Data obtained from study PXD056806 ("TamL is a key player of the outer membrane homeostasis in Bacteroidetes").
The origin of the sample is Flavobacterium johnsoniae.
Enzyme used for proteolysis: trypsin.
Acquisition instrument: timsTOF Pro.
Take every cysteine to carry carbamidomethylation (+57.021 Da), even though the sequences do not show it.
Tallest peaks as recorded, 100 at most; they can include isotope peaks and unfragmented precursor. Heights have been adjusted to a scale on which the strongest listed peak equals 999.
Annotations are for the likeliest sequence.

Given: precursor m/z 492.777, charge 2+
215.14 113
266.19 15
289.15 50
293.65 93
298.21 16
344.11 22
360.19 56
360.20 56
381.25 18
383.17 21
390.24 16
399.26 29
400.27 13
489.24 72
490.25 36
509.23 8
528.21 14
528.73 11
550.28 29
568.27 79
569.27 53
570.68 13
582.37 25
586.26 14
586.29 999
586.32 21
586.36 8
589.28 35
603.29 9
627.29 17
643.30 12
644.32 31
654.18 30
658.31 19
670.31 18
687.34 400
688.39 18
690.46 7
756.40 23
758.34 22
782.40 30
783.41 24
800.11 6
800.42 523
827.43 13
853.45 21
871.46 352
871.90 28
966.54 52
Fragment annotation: 360.20 (y3 +ANR), 489.24 (y4 +E), 586.29 (y5 +P), 293.65 (y5^2+), 687.34 (y6 +T), 800.42 (y7 +L), 871.46 (y8 +A), 399.26 (b4), 670.31 (y6-17), 853.45 (y8-18), 381.25 (b4-18), 490.25 (y4 iso1)
Interpretation: IALTPEANR
Confidence: firm
PTMs: none
Formula: C42H73N13O14
Monoisotopic mass: 983.5400 Da
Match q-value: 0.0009
Neutral mass: 983.539 Da